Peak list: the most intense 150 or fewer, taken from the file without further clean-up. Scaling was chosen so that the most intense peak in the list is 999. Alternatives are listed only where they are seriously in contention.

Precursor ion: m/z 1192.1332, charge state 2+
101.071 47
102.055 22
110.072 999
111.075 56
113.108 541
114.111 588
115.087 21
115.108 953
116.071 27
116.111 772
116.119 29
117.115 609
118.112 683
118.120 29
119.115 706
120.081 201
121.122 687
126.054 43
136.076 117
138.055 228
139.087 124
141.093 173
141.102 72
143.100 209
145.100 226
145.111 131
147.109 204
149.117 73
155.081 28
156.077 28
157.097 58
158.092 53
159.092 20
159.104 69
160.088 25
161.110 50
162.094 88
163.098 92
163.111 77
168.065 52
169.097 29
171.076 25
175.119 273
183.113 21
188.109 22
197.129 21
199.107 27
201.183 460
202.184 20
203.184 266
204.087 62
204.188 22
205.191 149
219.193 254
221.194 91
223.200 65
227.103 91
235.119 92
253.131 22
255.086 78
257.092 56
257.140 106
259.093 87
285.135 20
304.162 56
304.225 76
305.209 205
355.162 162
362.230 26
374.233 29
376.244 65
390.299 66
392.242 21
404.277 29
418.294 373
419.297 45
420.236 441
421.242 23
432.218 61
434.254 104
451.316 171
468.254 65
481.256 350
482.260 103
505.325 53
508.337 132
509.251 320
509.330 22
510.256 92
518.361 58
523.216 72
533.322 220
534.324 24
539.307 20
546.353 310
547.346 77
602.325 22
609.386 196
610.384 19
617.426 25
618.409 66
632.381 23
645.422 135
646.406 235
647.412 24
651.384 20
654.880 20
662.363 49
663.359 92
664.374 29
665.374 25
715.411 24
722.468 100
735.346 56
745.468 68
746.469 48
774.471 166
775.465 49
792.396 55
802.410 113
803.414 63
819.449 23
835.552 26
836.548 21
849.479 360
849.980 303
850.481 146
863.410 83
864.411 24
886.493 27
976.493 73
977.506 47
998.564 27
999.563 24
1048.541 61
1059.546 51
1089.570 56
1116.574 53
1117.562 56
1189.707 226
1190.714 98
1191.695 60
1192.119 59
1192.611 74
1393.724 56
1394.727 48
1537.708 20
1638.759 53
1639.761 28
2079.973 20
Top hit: (itraq8)-DLLVTGAYEISDQSGGAGGLR - high
Mods: an iTRAQ 8-plex tag on the N-terminus | Elemental formula: C95[13C]7H167N28[15N]O36 | Monoisotopic mass: 2382.2334 Da | Precursor error: +7.7 ppm | Protein match: Transmembrane emp24 domain-containing protein 10 (TMED10, P49755) | Measured neutral mass: 2382.252 Da | Stretches of unproven order: G6-E9, I10-D12, Q13-L20
Fragment annotation: 101.071 -> imm Q; 102.055 -> imm E; 113.108 -> reporter ion; 114.111 -> reporter ion; 115.108 -> reporter ion; 116.111 -> reporter ion; 116.119 -> reporter ion; 117.115 -> reporter ion; 118.112 -> reporter ion; 118.120 -> reporter ion; 119.115 -> reporter ion; 121.122 -> reporter ion; 136.076 -> imm Y; 158.092 -> y1-NH3; 175.119 -> y1; 305.209 -> intact tag; 392.242 -> a1; 420.236 -> b1; 421.242 -> b1 iso1; 505.325 -> a2; 533.322 -> b2; 534.324 -> b2 iso1; 618.409 -> a3; 646.406 -> b3; 647.412 -> b3 iso1; 745.468 -> b4; 746.469 -> b4 iso1; 802.410 -> y9; 803.414 -> y9 iso1; 1117.562 -> y12; 1192.119 -> parent^2; 1192.611 -> parent^2 iso1; 1537.708 -> y16; 1638.759 -> y17; 1639.761 -> y17 iso1

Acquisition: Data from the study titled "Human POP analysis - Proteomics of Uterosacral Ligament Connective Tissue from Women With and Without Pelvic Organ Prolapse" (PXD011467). Species: Homo sapiens. Experimental condition: material: uterosacral ligament connective tissue. Peptides were generated by digestion with trypsin. Which instrument? Q Exactive.